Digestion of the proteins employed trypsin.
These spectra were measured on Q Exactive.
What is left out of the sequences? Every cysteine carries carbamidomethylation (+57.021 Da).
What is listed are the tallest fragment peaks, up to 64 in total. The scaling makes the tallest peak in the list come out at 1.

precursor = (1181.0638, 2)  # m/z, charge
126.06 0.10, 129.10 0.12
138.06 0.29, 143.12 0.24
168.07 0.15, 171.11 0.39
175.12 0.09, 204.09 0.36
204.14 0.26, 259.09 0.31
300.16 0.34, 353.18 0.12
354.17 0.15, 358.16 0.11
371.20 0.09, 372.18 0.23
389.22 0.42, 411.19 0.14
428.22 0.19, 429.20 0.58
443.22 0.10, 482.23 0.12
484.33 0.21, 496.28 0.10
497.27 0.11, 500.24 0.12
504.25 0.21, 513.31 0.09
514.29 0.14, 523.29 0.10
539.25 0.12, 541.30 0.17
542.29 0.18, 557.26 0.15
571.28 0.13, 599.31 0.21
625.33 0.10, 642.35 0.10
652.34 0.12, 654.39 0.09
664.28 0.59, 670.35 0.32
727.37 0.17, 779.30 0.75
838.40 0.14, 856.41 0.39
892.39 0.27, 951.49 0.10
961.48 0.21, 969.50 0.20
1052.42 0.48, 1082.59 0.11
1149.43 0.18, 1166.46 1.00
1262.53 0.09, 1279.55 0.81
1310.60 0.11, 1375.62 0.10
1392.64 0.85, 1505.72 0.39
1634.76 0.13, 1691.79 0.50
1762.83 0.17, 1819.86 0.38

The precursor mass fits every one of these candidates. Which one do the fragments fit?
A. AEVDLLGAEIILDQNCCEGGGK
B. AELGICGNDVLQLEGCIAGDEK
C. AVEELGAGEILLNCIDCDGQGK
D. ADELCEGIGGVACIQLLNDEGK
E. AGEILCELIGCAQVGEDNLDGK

C, namely AVEELGAGEILLNCIDCDGQGK.

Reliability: 0.99
Assignments:
  129.10 y(1)-H2O
  143.12 a(2)
  171.11 b(2)
  204.14 y(2)
  259.09 int. EE
  300.16 b(3)
  354.17 int. EEL-H2O
  358.16 int. VEE
  371.20 int. ELGA
  372.18 int. EEL
  389.22 y(4)
  411.19 b(4)-H2O
  429.20 b(4)
  504.25 y(5)
  514.29 a(5)
  542.29 b(5)
  599.31 b(6)
  642.35 a(7)
  652.34 b(7)-H2O
  664.28 y(6)
  670.35 b(7)
  727.37 b(8)
  779.30 y(7)
  838.40 b(9)-H2O
  856.41 b(9)
  892.39 y(8)
  951.49 b(10)-H2O
  969.50 b(10)
  1052.42 y(9)
  1082.59 b(11)
  1149.43 y(10)-NH3
  1166.46 y(10)
  1262.53 y(11)-NH3
  1279.55 y(11)
  1375.62 y(12)-NH3
  1392.64 y(12)
  1505.72 y(13)
  1634.76 y(14)
  1691.79 y(15)
  1762.83 y(16)
  1819.86 y(17)